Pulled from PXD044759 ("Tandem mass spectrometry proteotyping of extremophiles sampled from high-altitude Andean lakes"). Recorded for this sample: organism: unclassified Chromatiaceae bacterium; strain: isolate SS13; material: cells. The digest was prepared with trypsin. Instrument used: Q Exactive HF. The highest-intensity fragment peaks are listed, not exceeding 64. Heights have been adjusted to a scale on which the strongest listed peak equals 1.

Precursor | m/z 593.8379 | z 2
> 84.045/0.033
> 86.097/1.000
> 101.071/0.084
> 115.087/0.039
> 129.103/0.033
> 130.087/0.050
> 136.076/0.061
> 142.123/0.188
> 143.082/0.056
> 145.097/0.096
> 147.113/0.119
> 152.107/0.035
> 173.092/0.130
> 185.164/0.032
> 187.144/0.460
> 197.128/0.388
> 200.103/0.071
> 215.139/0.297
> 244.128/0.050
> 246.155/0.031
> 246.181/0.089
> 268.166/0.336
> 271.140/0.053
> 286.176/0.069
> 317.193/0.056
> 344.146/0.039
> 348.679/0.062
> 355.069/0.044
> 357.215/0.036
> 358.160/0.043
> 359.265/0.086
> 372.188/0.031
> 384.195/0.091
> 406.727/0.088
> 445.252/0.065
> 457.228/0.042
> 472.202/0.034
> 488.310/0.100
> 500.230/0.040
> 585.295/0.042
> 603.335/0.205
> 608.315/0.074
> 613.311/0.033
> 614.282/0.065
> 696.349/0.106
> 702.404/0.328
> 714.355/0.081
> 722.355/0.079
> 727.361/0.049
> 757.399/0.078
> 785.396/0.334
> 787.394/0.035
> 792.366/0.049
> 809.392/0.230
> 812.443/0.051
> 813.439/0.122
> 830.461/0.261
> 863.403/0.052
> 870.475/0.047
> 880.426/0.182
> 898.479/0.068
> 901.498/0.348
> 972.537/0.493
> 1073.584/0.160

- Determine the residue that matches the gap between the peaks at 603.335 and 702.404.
  Measured gap 99.069 versus residue mass 99.068: a match to valine (V).

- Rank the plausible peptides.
  ITAAQVDEIVK
Assignment confidence: 99%

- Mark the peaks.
  - 84.045: imm(E-H2O)
- 86.097: imm(L/I)
- 101.071: imm(Q)
- 115.087: AA-CO internal
- 129.103: y1-H2O
- 130.087: y1-NH3
- 143.082: AA internal
- 145.097: TA-CO internal
- 147.113: y1
- 173.092: TA internal
- 187.144: a2
- 197.128: b2-H2O
- 200.103: AQ internal
- 215.139: b2
- 244.128: TAA internal
- 246.181: y2
- 268.166: b3-H2O
- 271.140: AAQ internal
- 286.176: b3
- 344.146: VDE internal
- 357.215: b4
- 358.160: DEI internal
- 359.265: y3
- 372.188: TAAQ internal
- 406.727: y7-H2O 2+
- 457.228: VDEI internal
- 472.202: QVDE internal
- 488.310: y4
- 603.335: y5
- 702.404: y6
- 813.439: y7-NH3
- 830.461: y7
- 901.498: y8
- 972.537: y9
- 1073.584: y10

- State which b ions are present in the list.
  b2, b3 and b4.

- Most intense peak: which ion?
  m/z 86.097 is imm(L/I): the immonium ion of leucine or isoleucine.